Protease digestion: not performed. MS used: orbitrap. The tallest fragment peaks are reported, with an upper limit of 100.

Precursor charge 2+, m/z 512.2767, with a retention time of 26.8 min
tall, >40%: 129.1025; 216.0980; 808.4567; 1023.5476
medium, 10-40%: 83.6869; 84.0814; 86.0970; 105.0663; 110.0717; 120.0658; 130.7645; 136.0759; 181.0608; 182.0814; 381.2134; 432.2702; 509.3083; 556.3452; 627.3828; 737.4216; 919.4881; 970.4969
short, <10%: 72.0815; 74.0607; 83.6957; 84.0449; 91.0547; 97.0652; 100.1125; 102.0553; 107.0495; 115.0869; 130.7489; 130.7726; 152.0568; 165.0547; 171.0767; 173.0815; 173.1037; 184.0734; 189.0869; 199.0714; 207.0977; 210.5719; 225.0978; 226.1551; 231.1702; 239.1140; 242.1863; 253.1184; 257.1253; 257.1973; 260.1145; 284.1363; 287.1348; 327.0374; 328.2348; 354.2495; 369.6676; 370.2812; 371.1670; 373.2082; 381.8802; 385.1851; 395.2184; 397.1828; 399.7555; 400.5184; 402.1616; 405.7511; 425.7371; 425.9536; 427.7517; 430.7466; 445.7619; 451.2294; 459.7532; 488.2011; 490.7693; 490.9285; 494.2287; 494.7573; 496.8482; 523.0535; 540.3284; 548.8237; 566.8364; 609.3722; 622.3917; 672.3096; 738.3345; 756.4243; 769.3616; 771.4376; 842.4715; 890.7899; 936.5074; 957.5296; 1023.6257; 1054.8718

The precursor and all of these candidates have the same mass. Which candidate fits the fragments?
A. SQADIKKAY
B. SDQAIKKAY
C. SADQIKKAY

A, peptide SQADIKKAY. Matched b and y ions by option: 13 for A, 9 for B and 9 for C.

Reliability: 99%
Peak labels: {"immonium Q-NH3": 84.0449, "immonium K-NH3": 84.0814, "immonium L/I": 86.0970, "immonium Y": 136.0759, "y1": 182.0814, "b2-NH3": 199.0714, "b2": 216.0980, "y2": 253.1184, "b3": 287.1348, "int KKA": 328.2348, "int IKK": 370.2812, "y3": 381.2134, "b4": 402.1616, "y8-H2O++": 459.7532, "y4": 509.3083, "y5": 622.3917, "y6": 737.4216, "b7": 771.4376, "y7": 808.4567, "b8": 842.4715, "y8-NH3": 919.4881, "y8": 936.5074, "precursor": 1023.5476}